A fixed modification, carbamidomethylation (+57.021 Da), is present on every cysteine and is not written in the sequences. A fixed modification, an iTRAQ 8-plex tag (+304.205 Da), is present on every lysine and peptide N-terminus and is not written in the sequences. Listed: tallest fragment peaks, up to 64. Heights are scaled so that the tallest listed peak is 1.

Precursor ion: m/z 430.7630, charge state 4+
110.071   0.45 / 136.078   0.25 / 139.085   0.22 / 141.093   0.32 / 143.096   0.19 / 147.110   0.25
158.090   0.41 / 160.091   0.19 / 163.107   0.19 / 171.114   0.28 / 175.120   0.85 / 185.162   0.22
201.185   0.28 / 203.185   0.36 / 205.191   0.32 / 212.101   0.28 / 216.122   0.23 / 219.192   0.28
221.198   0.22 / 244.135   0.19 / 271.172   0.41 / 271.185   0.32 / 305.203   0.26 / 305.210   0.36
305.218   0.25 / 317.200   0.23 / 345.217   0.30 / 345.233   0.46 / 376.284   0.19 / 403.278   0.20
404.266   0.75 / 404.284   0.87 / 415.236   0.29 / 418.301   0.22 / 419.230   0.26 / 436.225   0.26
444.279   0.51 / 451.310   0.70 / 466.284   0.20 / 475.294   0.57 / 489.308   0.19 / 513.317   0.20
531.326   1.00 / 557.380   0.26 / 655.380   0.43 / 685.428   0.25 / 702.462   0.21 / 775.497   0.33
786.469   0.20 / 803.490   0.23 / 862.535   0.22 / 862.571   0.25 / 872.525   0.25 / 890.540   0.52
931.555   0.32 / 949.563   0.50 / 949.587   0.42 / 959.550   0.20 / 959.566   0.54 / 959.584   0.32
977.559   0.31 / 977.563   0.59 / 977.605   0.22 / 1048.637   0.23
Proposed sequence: RLQTSSVLVSGLR
ID confidence: high, 99%
Formula: C67[13C]7H134N23[15N]O22; Cleavages seen: 5 of 12; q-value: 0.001; Stretches of unproven order: R1-Q3, T4-S5, V7-L8, V9-L12
Peaks accounted for: 158.09 -> y1-17; 175.12 -> y1; 271.17 -> y2-17; 415.24 -> y4-17; 513.32 -> y5-18; 531.33 -> y5; 557.38 -> b2-17; 685.43 -> b3-17; 702.46 -> b3; 786.47 -> b4-17; 872.53 -> b5-18; 890.54 -> b5; 959.55 -> b6-18; 977.56 -> b6

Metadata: Source organism: Felis catus. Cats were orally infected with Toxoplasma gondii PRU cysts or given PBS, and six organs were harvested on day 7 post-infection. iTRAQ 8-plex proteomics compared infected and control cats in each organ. Recorded for this sample: time: 7 days post-infection. Digestion: trypsin. Instrument used: TripleTOF 5600.